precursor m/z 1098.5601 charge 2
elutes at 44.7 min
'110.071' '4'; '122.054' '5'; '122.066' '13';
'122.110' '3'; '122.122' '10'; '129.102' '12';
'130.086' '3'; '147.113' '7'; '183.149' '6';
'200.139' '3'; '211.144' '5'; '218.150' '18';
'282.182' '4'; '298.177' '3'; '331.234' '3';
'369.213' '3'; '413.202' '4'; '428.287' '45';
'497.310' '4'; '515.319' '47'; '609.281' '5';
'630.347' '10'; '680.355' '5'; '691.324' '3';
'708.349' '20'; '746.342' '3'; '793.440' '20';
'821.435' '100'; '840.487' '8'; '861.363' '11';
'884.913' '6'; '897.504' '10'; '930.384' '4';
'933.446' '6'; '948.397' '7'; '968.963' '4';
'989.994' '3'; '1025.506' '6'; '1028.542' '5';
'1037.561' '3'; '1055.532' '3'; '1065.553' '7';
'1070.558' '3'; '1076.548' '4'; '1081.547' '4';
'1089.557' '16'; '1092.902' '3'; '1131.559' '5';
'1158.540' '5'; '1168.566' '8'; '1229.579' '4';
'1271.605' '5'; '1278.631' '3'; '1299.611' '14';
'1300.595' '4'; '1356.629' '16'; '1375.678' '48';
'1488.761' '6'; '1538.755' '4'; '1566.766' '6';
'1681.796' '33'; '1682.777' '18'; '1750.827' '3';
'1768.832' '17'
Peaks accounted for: b7 = 821.435, y13 = 1375.678, y5 = 515.319, y4 = 428.287, b15 = 1681.796, a7 = 793.440, b6 = 708.349, y2 = 218.150, b16 = 1768.832, prec-18^2+ = 1089.557, b12 = 1356.629, b11 = 1299.611, y1-18 = 129.102, y9 = 897.504, y6 = 630.347, b10 = 1168.566, y8 = 840.487, b9 = 1065.553, y1 = 147.113, y14 = 1488.761, b14 = 1566.766, b19^2+ = 1025.506, internal IP-28 = 183.149, b16^2+ = 884.913, b17^2+ = 933.446, internal IP = 211.144, b5 = 609.281, a6 = 680.355, y11 = 1131.559, y10 = 1028.542, a11 = 1271.605, y5-18 = 497.310, internal PLA = 282.182, internal PLDS = 413.202, b18^2+ = 989.994, b16-18 = 1750.827, y2-18 = 200.139, y1-17 = 130.086, internal SPLA = 369.213, b6-17 = 691.324, y3 = 331.234, internal SPL = 298.177, a9 = 1037.561, y12 = 1278.631
Peptide: GRTMYVIPFCMGPLDSPLAK
Confidence: secure, 99%
Error: +5.2 ppm
Backbone bonds with an ion: 14 of 19
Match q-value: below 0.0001
Protein match: Phosphoenolpyruvate carboxykinase [GTP] (pckG, B2URF0)
Taxon: Akkermansia muciniphila
Precursor neutral mass: 2195.106 Da

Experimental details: This one is from Akkermansia muciniphila ATCC BAA-835. Experimental condition: strain: MucT (ATCC BAA-835); material: cells; medium: basal medium; treatment: vehicle control; time: 21 h. The proteins had been digested by trypsin. Acquisition details: instrument Orbitrap Exploris 480, fragmentation HCD.